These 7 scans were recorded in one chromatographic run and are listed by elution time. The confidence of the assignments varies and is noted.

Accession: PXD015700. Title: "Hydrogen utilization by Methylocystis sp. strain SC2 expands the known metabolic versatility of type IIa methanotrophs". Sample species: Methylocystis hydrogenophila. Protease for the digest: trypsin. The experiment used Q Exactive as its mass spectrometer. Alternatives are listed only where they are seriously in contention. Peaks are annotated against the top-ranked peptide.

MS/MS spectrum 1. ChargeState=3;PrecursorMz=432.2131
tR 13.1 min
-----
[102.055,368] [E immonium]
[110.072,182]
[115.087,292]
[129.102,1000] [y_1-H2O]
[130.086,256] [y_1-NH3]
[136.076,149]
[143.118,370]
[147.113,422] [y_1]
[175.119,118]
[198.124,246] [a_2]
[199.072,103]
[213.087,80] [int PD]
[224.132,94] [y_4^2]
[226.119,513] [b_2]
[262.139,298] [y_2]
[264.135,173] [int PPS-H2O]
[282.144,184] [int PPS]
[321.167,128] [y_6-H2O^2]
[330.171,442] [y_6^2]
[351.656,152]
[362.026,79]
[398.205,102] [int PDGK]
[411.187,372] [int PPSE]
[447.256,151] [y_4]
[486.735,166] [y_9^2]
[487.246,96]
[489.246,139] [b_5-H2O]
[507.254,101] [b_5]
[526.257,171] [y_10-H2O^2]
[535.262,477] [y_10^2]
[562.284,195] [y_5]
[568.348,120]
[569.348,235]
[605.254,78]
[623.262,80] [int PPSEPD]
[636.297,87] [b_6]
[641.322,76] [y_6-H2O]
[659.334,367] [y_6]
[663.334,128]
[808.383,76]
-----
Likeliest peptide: PQPPSEPDGKDK (0.99)
Mods: none
Bonds covered: 8 of 11

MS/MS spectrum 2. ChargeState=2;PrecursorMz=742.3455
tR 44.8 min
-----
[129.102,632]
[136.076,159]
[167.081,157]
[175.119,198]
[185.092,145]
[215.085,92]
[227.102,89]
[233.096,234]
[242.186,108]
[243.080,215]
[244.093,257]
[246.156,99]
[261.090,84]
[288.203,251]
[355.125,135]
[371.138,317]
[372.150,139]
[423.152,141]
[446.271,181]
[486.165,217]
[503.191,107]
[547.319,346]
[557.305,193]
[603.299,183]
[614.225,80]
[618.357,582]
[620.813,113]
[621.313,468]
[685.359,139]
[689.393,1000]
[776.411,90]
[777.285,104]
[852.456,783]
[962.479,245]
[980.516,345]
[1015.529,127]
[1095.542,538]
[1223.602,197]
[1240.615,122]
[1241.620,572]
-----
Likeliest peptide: none found

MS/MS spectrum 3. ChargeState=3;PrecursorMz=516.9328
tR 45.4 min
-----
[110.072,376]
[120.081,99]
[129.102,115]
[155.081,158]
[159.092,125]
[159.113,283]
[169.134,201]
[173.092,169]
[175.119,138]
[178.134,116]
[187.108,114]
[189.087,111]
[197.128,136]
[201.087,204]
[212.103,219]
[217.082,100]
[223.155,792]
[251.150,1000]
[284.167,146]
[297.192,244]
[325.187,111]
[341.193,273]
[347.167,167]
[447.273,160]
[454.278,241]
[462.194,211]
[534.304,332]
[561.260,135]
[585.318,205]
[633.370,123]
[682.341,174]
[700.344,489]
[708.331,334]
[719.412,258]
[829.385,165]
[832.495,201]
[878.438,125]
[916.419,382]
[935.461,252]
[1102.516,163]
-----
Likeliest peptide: unknown

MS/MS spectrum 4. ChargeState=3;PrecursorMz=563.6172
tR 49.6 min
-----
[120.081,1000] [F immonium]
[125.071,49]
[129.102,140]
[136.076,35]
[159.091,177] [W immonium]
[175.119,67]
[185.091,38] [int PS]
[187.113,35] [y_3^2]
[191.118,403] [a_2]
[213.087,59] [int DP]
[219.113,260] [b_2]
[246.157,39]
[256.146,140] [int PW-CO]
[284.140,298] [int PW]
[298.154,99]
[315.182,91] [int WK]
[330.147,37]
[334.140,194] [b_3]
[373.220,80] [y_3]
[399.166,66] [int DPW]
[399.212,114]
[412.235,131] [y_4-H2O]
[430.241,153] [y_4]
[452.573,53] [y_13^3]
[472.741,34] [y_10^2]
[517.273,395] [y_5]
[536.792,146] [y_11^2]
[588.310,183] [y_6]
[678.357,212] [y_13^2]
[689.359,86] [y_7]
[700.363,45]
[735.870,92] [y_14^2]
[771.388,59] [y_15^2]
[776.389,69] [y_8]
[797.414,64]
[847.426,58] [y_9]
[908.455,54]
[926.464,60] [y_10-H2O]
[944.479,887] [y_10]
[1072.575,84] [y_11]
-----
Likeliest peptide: FADPWKPASTASGPSR[+14.0157] (0.55)

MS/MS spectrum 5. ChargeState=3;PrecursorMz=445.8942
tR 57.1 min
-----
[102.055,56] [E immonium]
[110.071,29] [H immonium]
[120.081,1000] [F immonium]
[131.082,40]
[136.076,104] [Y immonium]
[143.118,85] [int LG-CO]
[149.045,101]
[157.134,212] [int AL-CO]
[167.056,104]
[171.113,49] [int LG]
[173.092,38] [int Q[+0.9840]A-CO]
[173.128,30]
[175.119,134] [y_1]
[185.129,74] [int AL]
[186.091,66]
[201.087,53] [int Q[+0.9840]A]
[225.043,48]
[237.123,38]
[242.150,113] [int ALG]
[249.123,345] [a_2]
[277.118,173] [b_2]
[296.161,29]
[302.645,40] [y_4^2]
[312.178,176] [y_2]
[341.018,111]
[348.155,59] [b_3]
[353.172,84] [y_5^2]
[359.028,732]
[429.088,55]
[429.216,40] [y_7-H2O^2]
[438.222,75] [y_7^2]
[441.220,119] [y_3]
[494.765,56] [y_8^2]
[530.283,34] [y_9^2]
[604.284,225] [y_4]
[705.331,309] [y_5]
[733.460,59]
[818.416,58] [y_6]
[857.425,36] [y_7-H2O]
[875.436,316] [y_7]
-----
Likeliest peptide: FQ[+0.9840]ALGLTYEHR (0.98)
Mods: deamidation on Q2
Bonds covered: 9 of 10

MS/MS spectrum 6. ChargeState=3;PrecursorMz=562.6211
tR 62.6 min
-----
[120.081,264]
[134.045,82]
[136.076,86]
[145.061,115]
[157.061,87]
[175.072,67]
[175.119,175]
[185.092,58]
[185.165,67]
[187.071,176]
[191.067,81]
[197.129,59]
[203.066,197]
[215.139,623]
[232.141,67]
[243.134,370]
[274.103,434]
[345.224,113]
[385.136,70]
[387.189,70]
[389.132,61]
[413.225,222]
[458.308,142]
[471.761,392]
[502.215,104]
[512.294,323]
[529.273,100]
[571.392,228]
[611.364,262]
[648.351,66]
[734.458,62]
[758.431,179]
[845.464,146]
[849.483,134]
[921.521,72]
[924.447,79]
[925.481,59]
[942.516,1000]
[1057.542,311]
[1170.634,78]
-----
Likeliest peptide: not identified

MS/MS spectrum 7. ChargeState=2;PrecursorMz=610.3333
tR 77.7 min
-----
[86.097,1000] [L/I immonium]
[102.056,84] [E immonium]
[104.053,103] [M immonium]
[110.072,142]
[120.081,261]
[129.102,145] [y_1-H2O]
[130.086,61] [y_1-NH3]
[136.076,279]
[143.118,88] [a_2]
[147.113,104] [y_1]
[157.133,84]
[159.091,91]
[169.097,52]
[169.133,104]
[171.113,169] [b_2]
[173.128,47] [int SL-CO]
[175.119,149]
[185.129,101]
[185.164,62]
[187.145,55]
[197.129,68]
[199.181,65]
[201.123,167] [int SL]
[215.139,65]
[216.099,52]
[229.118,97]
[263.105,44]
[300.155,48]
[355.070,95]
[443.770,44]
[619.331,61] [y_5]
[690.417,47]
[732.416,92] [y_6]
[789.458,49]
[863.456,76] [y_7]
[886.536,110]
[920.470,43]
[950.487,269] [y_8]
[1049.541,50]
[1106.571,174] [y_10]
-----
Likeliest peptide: IGVSMIE[+14.0157]SLEK (0.45) or IGVSMIESLE[+14.0157]K (0.45)
The doubt is over which residue is modified.